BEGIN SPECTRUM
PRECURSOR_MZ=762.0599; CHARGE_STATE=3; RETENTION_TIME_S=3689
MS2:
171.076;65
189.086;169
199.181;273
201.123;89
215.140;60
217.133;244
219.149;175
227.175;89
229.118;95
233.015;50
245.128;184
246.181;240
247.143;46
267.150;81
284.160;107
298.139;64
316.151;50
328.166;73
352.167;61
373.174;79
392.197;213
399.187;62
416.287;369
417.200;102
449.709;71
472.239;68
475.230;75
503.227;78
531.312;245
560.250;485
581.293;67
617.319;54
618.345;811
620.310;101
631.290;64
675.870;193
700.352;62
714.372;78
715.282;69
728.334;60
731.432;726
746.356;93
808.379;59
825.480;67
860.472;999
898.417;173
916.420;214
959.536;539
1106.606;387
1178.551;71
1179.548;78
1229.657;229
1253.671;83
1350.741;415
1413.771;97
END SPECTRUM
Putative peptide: STLDSIESTPFFVEISDGIVK
ID confidence: 99%
Modified residues: none
Chemical formula: C103H162N22O36
Calculated monoisotopic mass: 2283.1522 Da
Error: +2.5 ppm
Matched intensity: 76%
Backbone bonds with an ion: 14 of 20
Protein: Vitellogenin domain-containing protein (NEZAVI_LOCUS15020, A0A9P0HSY0)
Organism: Nezara viridula
Order not fixed by the main ion series: S1-T2, L3-D4, S5-I6, S8-T9, G18-I19, V20-K21
What each peak is: 171.076 (b2-H2O); 189.086 (b2); 201.123 (internal SI); 215.140 (internal TL); 217.133 (internal PF-CO); 219.149 (internal FV-CO); 229.118 (internal LD); 245.128 (internal PF); 246.181 (y2); 247.143 (internal FV); 284.160 (b3-H2O); 298.139 (internal LDS-H2O); 316.151 (internal LDS); 373.174 (internal ISDG); 392.197 (internal PFF); 399.187 (b4-H2O); 416.287 (y4); 417.200 (b4); 531.312 (y5); 617.319 (b6); 618.345 (y6); 620.310 (internal PFFVE); 675.870 (y12^2); 728.334 (b7-H2O); 731.432 (y7); 746.356 (b7); 860.472 (y8); 916.420 (b9-H2O); 959.536 (y9); 1106.606 (y10); 1178.551 (b11); 1179.548 (b11 isotope); 1253.671 (y11); 1350.741 (y12)

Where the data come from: Derived from Nezara viridula. Conditions of this sample: material: salivary glands; sex and stage: mature female; extract: soluble protein extract, trypsin digest. Cleaved with trypsin. These spectra were measured on Q Exactive Plus.